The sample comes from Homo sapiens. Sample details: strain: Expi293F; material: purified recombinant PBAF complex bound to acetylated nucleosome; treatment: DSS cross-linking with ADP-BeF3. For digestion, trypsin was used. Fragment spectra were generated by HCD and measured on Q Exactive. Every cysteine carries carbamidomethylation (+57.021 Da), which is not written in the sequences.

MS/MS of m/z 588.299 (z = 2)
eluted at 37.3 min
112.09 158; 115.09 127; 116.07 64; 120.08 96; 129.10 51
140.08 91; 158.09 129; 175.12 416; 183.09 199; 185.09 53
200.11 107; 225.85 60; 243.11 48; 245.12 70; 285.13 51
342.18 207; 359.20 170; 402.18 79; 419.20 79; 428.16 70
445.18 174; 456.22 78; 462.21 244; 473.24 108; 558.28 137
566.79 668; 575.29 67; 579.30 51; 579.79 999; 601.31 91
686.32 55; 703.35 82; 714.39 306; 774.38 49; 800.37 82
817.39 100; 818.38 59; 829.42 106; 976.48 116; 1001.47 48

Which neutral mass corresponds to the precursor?
It is 1174.583 Da, since (m/z − 1.00728) × 2 gives that value.

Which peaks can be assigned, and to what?
precursor-NH3 2+ (579.79); y1 (175.12); y6 (714.39); b3 (462.21); y3-NH3 (342.18); b3-NH3 (445.18); y3 (359.20); immonium R-NH3 (112.09); y1-NH3 (158.09); y8 (976.48); y4 (473.24); b1 (200.11); y7 (829.42); b6 (817.39); immonium F (120.08); y5 (601.31); b6-NH3 (800.37); b5 (703.35); y4-NH3 (456.22); y2-NH3 (245.12); b4 (575.29); b5-NH3 (686.32); internal PS (185.09); precursor-H2O 2+ (579.30); b8 (1001.47)

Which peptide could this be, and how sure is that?
[+43.0058]-RFDLQNPSR (probable)

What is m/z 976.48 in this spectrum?
m/z: 976.48 | Ion: y8 | Description: the last 8 residues (FDLQNPSR), charge 1+

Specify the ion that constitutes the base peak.
m/z 579.79 corresponds to precursor-NH3 2+, i.e. the whole peptide after loss of ammonia.

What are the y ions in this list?
y1, y3, y4, y5, y6, y7 and y8.

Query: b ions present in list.
b1, b3, b4, b5, b6 and b8.